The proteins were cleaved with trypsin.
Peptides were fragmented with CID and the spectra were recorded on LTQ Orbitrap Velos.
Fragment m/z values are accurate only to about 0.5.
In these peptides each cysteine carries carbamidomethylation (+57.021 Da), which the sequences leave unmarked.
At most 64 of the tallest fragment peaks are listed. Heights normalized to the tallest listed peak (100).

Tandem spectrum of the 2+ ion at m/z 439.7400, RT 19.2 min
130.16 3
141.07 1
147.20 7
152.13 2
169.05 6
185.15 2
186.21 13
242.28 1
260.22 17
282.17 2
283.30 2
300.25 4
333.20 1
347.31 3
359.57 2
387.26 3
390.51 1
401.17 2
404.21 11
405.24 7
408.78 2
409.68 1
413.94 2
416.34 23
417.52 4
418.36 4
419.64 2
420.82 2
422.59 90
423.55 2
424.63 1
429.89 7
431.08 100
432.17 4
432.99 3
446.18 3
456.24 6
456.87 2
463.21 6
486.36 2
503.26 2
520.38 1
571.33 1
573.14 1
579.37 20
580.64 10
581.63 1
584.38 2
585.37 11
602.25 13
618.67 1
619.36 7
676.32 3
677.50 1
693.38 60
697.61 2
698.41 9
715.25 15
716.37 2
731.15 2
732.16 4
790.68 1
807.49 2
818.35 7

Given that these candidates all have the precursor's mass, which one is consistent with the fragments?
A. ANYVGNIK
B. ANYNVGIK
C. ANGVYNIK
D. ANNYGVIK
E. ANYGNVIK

Pick D, ANNYGVIK.

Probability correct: 0.99
Ion assignments:
431.08  p-H2O 2+
693.38  y6
416.34  y4
579.37  y5
260.22  y2
715.25  b7-NH3
186.21  b2
602.25  b6-NH3
404.21  y7 2+
147.20  y1
619.36  b6
463.21  b4
169.05  b2-NH3
417.52  y4 isotope
300.25  b3
676.32  y6-NH3
446.18  b4-NH3
130.16  y1-NH3
347.31  y6 2+
716.37  b7-NH3 isotope
677.50  y6-NH3 isotope